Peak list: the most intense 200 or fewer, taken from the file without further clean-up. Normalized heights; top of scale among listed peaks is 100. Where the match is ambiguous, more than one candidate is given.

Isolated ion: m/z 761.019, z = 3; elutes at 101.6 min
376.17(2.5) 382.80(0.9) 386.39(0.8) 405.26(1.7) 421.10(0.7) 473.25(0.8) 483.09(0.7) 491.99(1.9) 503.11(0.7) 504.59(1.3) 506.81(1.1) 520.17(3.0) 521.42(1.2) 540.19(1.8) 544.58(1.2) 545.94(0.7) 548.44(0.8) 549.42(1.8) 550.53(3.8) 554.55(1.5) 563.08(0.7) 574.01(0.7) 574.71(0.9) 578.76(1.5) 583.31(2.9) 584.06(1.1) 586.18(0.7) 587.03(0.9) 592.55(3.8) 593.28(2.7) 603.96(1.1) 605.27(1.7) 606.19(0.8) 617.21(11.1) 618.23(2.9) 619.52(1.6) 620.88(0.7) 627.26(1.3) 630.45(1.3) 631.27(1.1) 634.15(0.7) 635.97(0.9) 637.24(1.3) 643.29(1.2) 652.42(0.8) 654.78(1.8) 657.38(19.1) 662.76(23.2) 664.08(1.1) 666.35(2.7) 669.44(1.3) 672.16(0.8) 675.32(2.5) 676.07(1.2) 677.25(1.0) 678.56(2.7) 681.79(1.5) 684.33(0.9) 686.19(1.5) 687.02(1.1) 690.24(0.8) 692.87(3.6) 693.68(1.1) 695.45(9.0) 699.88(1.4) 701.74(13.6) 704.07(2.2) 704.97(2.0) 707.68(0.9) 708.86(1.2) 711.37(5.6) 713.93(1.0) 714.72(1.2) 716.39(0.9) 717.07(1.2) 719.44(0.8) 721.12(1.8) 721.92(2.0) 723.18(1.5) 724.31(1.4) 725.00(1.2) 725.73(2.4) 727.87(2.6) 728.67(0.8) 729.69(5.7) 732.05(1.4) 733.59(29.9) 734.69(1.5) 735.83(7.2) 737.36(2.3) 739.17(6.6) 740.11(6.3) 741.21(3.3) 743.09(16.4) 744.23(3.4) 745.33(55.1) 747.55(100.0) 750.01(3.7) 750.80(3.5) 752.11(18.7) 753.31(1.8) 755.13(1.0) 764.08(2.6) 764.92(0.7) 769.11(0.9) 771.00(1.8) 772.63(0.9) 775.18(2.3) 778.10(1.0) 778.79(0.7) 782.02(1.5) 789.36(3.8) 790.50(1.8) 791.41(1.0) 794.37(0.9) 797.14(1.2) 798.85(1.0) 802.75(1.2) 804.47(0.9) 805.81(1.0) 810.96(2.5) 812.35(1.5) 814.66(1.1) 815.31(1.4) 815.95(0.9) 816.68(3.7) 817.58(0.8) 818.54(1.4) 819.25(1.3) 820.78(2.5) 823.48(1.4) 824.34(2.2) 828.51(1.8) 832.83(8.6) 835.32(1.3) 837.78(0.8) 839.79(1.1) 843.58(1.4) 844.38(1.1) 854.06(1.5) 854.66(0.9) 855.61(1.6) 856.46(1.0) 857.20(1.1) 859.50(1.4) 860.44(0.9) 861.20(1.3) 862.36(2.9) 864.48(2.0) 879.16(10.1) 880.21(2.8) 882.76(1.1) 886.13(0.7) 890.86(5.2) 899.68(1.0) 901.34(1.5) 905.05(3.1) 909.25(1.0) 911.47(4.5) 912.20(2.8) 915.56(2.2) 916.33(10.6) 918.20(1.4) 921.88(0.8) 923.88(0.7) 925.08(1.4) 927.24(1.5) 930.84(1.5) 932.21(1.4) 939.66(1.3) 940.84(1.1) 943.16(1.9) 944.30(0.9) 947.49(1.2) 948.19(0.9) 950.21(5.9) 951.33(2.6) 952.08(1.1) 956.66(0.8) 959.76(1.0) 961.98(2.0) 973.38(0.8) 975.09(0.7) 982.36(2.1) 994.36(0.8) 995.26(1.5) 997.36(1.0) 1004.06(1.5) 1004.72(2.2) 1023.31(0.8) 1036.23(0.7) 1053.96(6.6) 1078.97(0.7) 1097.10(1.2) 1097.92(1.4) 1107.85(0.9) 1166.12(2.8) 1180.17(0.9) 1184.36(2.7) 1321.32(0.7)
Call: (+229.16)-DFTFNQDSFADFPDMVR, probability 99%
Modified residues: a TMT 6/10/11-plex tag on the N-terminus
Chemical formula: C100[13C]4H146N23[15N]O32S
Share of listed intensity explained: 14%
Backbone bonds with an ion: 7 of 16
From protein: Lysosomal alpha-glucosidase (Gaa, P70699)
Measured neutral mass: 2280.035 Da
Order taken from the database: D1-Q6, D7-F9, D14-V16
Marked peaks: 520.17 y4, 617.21 y5, 618.23 y5 M+1, 657.38 b9-H2O 2+, 701.74 b10 2+, 764.08 y6, 764.92 y6 M+1, 832.83 b12 2+, 879.16 y7, 880.21 y7 M+1, 950.21 y8, 951.33 y8 M+1, 982.36 b6, 1053.96 b16 2+

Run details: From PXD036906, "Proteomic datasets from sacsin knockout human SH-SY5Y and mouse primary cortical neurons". Source organism: Mus musculus. Proteins were digested with trypsin. The method of fragmentation was CID. Low-resolution MS/MS; allow 0.5 m/z on fragment masses.